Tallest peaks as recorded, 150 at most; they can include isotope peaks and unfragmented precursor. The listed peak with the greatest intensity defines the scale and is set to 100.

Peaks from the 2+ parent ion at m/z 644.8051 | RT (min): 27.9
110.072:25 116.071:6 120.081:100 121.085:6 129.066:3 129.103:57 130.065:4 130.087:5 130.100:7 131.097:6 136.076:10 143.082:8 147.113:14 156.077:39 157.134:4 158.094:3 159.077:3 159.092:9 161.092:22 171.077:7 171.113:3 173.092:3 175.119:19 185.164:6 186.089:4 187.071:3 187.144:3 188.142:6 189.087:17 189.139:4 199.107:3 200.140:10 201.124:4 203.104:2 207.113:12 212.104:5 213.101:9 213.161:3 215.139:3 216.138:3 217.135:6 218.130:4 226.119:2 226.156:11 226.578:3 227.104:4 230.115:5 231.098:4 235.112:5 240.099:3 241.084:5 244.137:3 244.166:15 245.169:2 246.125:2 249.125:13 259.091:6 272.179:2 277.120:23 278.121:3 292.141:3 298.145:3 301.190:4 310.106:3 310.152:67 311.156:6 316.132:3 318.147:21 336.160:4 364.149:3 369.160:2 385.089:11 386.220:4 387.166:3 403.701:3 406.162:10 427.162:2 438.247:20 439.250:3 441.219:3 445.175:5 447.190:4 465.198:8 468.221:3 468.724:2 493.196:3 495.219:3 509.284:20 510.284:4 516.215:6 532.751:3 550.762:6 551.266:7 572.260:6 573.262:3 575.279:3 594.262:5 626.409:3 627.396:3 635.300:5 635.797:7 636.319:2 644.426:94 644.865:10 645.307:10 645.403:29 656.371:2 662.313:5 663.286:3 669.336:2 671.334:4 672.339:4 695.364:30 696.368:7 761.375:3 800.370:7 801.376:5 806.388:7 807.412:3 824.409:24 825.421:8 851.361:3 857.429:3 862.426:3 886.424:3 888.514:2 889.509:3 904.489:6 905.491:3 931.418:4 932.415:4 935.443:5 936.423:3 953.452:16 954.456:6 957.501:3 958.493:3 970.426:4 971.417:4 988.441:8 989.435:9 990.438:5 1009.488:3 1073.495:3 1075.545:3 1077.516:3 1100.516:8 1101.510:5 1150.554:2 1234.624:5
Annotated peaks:
120.081 → immonium F
310.152 → y3
156.077 → y1
695.364 → y6
110.072 → immonium H
824.409 → y7
277.120 → int FE
161.092 → a2
318.147 → b3-18
438.247 → y4
509.284 → y5
189.087 → b2
953.452 → y8
249.125 → int FE-28
226.156 → int KP
406.162 → int FEE
200.140 → int AK
159.092 → immonium W
213.101 → y2
1100.516 → y9
465.198 → b4
696.368 → y6 13C
171.077 → b2-18
551.266 → y9^2 13C
635.797 → prec-18^2
954.456 → y8 13C
121.085 → immonium F 13C
311.156 → y3 13C
550.762 → y9^2
445.175 → int EEW
935.443 → y8-18
510.284 → y5 13C
336.160 → b3
386.220 → int WAK
447.190 → b4-18
292.141 → y3-18
439.250 → y4 13C
364.149 → int SFE
851.361 → b7
316.132 → int EW
468.221 → y8-18^2
493.196 → int SFEE
936.423 → y8-17
403.701 → y7-18^2
387.166 → int EWA
278.121 → int FE 13C
468.724 → y8-18^2 13C
427.162 → int EEW-18
Proposed peptide: TSFEEWAKPGH
Probability: 99%
Not ruled out: none
PTMs: none
Elemental formula: C59H81N15O18
Precursor mass error: +5.6 ppm
Cleavages seen: 9 of 10
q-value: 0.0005
From protein: Photosystem I P700 chlorophyll a apoprotein A1 (psaA, P56766)
Observed mass: 1287.596 Da

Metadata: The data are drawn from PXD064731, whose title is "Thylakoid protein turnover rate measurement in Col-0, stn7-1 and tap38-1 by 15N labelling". The specimen is from Arabidopsis thaliana. Recorded for this sample: strain: Col-0; genotype: wild type; treatment: 15N metabolic labelling. Protein digestion was performed with trypsin. Instrument and fragmentation method: Orbitrap Exploris 240, HCD.